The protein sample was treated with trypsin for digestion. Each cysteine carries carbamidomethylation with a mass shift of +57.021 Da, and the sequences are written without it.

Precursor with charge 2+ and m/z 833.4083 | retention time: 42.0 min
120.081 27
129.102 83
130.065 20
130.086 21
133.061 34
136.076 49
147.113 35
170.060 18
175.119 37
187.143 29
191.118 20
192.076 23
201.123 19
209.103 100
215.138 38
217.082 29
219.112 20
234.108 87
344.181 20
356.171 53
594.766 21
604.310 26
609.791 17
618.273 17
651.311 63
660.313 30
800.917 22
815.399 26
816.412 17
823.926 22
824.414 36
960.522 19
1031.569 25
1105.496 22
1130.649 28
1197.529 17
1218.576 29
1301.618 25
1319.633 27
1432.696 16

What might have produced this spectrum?
AHFFDKETELTITN
Est. probability: 99%

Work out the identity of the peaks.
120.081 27 Imm-F
129.102 83 none
130.065 20 none
130.086 21 none
133.061 34 y1
136.076 49 none
147.113 35 none
170.060 18 none
175.119 37 none
187.143 29 internal-LT-CO
191.118 20 none
192.076 23 none
201.123 19 none
209.103 100 b2
215.138 38 internal-LT
217.082 29 y2-NH3
219.112 20 none
234.108 87 y2
344.181 20 internal-TEL
356.171 53 b3
594.766 21 none
604.310 26 none
609.791 17 b10^2
618.273 17 b5
651.311 63 b11-H2O^2
660.313 30 b11^2
800.917 22 none
815.399 26 none
816.412 17 none
823.926 22 none
824.414 36 prec-H2O^2
960.522 19 none
1031.569 25 none
1105.496 22 b9
1130.649 28 none
1197.529 17 none
1218.576 29 b10
1301.618 25 b11-H2O
1319.633 27 b11
1432.696 16 b12

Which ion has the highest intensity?
At m/z 209.103 the ion is b2, which denotes the first 2 residues (AH), charge 1+.

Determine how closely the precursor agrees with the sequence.
By calculation the m/z is 833.4096, which means an error of -1.5 ppm.

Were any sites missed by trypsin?
1, on the C-terminal side of K6.

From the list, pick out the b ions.
b2, b3, b5, b9, b10, b11 and b12.